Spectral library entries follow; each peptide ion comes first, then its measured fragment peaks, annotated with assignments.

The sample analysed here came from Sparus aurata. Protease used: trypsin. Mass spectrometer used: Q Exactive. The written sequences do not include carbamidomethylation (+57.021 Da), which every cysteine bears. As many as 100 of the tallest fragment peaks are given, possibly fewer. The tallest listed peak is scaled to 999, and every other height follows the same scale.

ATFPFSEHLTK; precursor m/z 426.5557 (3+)
90.659 32
92.486 70
93.920 46
100.076 267
103.054 40
110.060 93
110.071 108 immonium H
120.081 999 immonium F
123.312 32
127.086 72
129.102 134 y1-H2O
130.086 51 y1-NH3
136.075 79
143.117 64
144.407 51
145.097 183 a2
147.112 79 y1
173.092 125 b2
217.133 283 internal FP-CO
221.128 173
235.165 36
245.128 73 internal FP
248.159 71 y2
251.149 84 internal HL
311.498 35
341.017 38
354.139 111 internal SEH
358.253 41
387.378 36
409.290 44
431.225 72 y7++
437.466 44
437.512 40
442.256 53
467.223 112 internal SEHL
470.748 64 y8-H2O++
479.752 218 y8++
498.301 76 y4
501.208 59 internal FSEH
598.262 62 internal PFSEH
612.589 45
614.290 71
714.376 263 y6
786.221 47
843.434 51 y7-H2O
861.442 145 y7
862.445 146 y7 isotope
Match probability: 0.99

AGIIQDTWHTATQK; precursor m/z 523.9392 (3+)
110.071 145 immonium H
116.458 54
120.081 247
129.066 508 b2
129.102 149 y1-H2O
130.086 180 y1-NH3
131.118 87
136.076 777
143.118 100
143.969 55
146.908 51
147.076 89
147.112 178 y1
148.603 53
158.597 52
159.091 242 immonium W
170.060 54
173.091 88
175.119 268
184.092 57
187.107 141
192.257 53
199.180 144
203.118 88
224.103 90
229.162 64
242.149 183 b3
243.111 56
244.075 116
244.093 72
245.124 80
245.306 62
249.160 719
251.121 65
251.246 58
252.098 70
253.081 56
255.145 148
258.144 64 y2-NH3
272.069 339
272.171 494
276.273 65
277.154 342
279.117 98
290.080 102
343.108 133
376.218 77 y3
403.193 69
412.130 105
420.219 188
441.194 60
443.712 64
458.133 319
458.250 347
491.257 377
528.885 54
548.306 139 y5
571.335 500
599.286 159 y10-H2O++
599.781 249 y10-NH3++
622.297 318
664.834 96 y11++
685.362 133 y6
686.362 419
734.978 71
757.399 565
769.366 999
874.929 72
932.428 203
947.977 60
1087.516 87 y9
1176.622 63
1305.290 74
Match probability: 0.99